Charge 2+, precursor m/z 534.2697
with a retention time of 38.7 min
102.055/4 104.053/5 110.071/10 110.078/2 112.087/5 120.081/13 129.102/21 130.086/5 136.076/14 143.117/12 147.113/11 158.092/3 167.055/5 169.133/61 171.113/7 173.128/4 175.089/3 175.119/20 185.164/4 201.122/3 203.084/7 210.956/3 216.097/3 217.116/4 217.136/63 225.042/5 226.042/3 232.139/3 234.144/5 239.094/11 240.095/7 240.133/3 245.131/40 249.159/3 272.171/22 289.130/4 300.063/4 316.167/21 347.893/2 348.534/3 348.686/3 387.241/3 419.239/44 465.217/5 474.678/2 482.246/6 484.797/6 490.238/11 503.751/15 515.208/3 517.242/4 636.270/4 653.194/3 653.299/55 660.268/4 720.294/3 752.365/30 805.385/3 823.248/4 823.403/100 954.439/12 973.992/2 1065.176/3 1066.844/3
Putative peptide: LMAVYNNSR
Chance of being right: 99%
Runners-up: nothing close
Modified residues: none; Chemical formula: C45H74N14O14S; Calculated mass: 1066.5230 Da; Precursor mass error: +1.8 ppm; Backbone bonds with an ion: 6 of 8; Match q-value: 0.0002; Measured neutral mass: 1066.525 Da; Residues the ladder does not order: N6-S8
Fragment ions:
175.119 → y1
490.238 → y4
653.299 → y5
752.365 → y6
823.403 → y7
954.439 → y8
245.131 → b2
316.167 → b3
158.092 → y1-NH3
636.270 → y5-NH3
805.385 → y7-H2O
217.136 → a2
143.117 → int(AV-CO)
171.113 → int(AV)
175.089 → int(MA-CO)
203.084 → int(MA)
465.217 → int(MAVY)
104.053 → immonium M
112.087 → immonium R-NH3
136.076 → immonium Y

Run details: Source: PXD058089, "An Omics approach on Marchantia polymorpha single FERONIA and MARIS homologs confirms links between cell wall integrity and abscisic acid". Source organism: Marchantia polymorpha. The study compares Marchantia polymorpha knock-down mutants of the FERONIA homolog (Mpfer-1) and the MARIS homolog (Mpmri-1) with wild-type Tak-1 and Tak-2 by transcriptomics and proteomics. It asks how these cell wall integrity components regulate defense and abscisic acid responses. Experimental condition: run type: fraction series; material: thallus with rhizoids; pooled conditions: Tak-1, Tak-2, Mpfer-1, Mpmri-1; extract: strong cation exchange fractionation; fraction: SCX fraction 8. The protease here was trypsin. Setup: Q Exactive Plus, HCD.